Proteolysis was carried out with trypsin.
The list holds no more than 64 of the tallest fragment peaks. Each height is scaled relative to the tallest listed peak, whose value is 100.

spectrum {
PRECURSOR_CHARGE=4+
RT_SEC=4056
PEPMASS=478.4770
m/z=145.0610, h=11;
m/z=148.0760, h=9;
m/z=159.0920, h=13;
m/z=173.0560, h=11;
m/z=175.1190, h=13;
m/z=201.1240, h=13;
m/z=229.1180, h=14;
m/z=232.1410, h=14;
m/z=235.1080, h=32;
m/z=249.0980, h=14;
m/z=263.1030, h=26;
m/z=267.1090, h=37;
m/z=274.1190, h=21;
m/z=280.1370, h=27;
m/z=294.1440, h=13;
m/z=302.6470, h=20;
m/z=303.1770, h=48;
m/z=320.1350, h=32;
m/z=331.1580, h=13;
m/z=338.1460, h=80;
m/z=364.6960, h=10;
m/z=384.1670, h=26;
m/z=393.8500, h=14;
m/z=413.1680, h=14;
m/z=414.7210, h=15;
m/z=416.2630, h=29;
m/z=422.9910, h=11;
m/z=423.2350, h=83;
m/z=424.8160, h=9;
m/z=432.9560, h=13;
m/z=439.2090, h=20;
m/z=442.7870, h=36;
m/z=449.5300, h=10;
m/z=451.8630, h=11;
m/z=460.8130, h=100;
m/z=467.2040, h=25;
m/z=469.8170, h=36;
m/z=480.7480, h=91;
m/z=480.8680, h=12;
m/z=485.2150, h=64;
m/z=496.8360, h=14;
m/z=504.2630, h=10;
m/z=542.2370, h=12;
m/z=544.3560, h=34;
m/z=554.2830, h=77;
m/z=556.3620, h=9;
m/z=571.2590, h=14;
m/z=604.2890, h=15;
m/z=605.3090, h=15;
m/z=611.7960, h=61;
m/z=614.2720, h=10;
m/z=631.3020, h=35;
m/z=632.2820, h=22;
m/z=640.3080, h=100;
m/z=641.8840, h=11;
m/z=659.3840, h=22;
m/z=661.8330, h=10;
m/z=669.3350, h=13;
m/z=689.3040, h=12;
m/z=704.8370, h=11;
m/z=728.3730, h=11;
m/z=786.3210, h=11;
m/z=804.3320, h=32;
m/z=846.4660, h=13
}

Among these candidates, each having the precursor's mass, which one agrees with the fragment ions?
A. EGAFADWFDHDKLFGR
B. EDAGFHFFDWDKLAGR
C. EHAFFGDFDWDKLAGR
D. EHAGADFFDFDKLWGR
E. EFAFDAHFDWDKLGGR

C fits best. Totals of matched b and y ions: 2 for A, 10 for B, 17 for C, 4 for D and 2 for E.

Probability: 0.99
Identified fragments: 640.31 (y11++) | 480.75 (y8++) | 423.24 (y7++) | 338.15 (b3) | 554.28 (y9++) | 485.22 (b4) | 611.80 (y10++) | 303.18 (y3) | 267.11 (b2) | 631.30 (y11-H2O++) | 544.36 (y5) | 804.33 (b7) | 320.14 (b3-H2O) | 235.11 (int(DF-CO)) | 416.26 (y4) | 263.10 (int(DF)) | 467.20 (b4-H2O) | 659.38 (y6) | 632.28 (b5) | 604.29 (a5) | 414.72 (y7-NH3++) | 232.14 (y2) | 249.10 (b2-H2O) | 159.09 (imm. W) | 175.12 (y1) | 689.30 (b6) | 704.84 (y12-H2O++) | 173.06 (int(GD)) | 786.32 (b7-H2O) | 145.06 (int(GD-CO)) | 614.27 (b5-H2O)